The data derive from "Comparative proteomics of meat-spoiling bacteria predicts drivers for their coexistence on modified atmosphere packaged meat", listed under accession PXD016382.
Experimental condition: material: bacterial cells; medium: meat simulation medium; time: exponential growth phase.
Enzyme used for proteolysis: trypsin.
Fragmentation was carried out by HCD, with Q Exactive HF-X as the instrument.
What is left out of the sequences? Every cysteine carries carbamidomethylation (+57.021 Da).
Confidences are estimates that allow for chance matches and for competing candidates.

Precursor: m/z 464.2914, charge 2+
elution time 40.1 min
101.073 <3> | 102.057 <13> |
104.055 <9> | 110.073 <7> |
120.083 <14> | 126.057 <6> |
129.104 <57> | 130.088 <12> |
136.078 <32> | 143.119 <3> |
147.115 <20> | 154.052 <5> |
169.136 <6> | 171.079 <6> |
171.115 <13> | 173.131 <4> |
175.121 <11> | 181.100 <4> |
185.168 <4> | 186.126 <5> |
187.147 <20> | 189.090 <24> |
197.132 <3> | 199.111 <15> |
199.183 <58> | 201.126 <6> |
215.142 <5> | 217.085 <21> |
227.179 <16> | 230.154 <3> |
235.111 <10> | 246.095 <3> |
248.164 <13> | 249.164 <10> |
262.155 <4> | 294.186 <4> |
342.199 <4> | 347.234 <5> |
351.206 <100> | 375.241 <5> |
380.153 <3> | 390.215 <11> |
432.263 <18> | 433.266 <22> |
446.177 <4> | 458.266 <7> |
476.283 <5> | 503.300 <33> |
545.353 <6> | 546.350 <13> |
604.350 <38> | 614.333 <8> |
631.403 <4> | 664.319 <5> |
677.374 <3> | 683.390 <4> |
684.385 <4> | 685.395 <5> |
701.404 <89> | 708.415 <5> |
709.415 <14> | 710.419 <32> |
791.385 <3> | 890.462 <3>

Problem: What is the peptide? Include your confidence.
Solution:
1) LLPTIQSR (prob. 0.95)

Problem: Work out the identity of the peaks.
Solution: 101.073 (Imm-Q); 171.115 (internal-PT-CO); 175.121 (y1); 181.100 (internal-PT-H2O); 187.147 (internal-TI-CO); 197.132 (internal-TI-H2O); 199.111 (internal-PT); 199.183 (a2); 215.142 (internal-TI); 227.179 (b2); 262.155 (y2); 342.199 (y6-H2O²⁺); 351.206 (y6²⁺); 390.215 (y3); 503.300 (y4); 604.350 (y5); 683.390 (y6-H2O); 701.404 (y6)

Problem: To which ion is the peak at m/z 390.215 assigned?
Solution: That's y3 at m/z 390.215, in other words the last 3 residues (QSR), charge 1+.

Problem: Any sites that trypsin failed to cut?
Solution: No missed sites.